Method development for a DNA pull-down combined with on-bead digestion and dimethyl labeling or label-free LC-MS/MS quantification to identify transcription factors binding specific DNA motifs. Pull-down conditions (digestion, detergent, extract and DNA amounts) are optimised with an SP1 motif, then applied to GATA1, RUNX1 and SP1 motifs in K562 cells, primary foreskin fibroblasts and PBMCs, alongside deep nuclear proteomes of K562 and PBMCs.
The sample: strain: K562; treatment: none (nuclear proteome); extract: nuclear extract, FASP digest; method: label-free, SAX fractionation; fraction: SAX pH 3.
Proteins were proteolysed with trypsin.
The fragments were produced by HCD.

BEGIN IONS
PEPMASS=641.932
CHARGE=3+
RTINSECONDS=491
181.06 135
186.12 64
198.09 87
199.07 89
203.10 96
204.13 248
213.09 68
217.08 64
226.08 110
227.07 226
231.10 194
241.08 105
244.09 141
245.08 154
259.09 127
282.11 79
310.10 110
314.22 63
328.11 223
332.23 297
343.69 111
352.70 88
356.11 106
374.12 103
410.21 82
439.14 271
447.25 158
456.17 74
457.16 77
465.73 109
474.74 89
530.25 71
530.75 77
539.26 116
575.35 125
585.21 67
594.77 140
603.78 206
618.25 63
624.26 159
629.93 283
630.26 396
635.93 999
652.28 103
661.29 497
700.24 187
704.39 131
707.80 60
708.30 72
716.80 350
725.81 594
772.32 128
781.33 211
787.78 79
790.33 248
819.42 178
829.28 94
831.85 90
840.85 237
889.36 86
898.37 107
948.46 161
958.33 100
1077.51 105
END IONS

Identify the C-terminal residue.
K, that is, lysine.

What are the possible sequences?
QDTEEDEEEDEKDKGK, 0.90

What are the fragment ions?
186.12 (y2-H2O) | 199.07 (int(DT-H2O)) | 203.10 (int(TE-CO)) | 204.13 (y2) | 213.09 (int(TE-H2O)) | 217.08 (int(DT)) | 226.08 (b2-H2O) | 227.07 (b2-NH3) | 231.10 (int(TE)) | 241.08 (int(EE-H2O)) | 244.09 (b2) | 245.08 (int(ED)) | 259.09 (int(EE)) | 314.22 (y3-H2O) | 328.11 (b3-NH3) | 332.23 (y3) | 343.69 (y6-H2O²⁺) | 352.70 (y6²⁺) | 356.11 (int(EED-H2O)) | 374.12 (int(EED)) | 410.21 (y7²⁺) | 447.25 (y4) | 456.17 (b4-H2O) | 457.16 (b4-NH3) | 465.73 (y8-H2O²⁺) | 474.74 (y8²⁺) | 530.25 (y9-H2O²⁺) | 530.75 (y9-H2O²⁺ 13C) | 539.26 (y9²⁺) | 575.35 (y5) | 585.21 (b5-H2O) | 594.77 (y10-H2O²⁺) | 603.78 (y10²⁺) | 635.93 (parent-H2O³⁺) | 652.28 (y11-H2O²⁺) | 661.29 (y11²⁺) | 700.24 (b6-H2O) | 704.39 (y6) | 716.80 (y12-H2O²⁺) | 725.81 (y12²⁺) | 781.33 (y13-H2O²⁺) | 787.78 (b13-H2O²⁺) | 790.33 (y13²⁺) | 819.42 (y7) | 829.28 (b7-H2O) | 831.85 (y14-H2O²⁺) | 840.85 (y14²⁺) | 898.37 (y15²⁺) | 948.46 (y8) | 958.33 (b8-H2O) | 1077.51 (y9)

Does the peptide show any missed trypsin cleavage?
2 missed, following K12 and K14.

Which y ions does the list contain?
y2, y3, y4, y5, y6, y7, y8, y9, y10, y11, y12, y13, y14 and y15.